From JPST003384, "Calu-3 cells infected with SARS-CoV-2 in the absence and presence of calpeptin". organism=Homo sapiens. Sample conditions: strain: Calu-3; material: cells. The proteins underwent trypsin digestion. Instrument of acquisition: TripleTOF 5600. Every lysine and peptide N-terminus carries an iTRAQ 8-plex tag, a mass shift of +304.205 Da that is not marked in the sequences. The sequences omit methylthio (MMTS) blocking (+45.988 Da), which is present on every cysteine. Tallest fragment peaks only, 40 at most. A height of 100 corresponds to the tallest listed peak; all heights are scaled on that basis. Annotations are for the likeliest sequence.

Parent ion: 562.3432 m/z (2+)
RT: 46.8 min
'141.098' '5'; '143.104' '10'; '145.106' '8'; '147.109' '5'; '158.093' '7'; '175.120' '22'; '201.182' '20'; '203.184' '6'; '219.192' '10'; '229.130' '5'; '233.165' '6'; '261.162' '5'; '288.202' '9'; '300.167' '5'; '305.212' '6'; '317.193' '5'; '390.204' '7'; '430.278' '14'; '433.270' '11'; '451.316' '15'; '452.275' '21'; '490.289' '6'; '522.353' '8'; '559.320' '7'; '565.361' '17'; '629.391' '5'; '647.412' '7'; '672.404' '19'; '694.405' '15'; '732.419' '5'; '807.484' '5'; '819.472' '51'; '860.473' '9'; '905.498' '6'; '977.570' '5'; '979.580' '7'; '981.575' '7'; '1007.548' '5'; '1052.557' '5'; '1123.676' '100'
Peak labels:
  175.12 y1 +R
  317.19 y3 +AA
  430.28 y4 +I
  559.32 y5 +E
  672.40 y6 +I
  452.28 b1 +F
  565.36 b2 +I
  694.41 b3 +E
  807.48 b4 +I
  158.09 y1-NH3
  229.13 y2-NH3
  300.17 y3-NH3
  1123.68 parent
  305.21 tag ion
Peptide call: FIEIAAR
Posterior probability: 99%
Competing matches: none in contention
Precursor error: +1.3 ppm; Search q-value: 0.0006; Source protein: Heterogeneous nuclear ribonucleoprotein U (HNRNPU, Q00839); Location: 566-572; Measured neutral mass: 1122.672 Da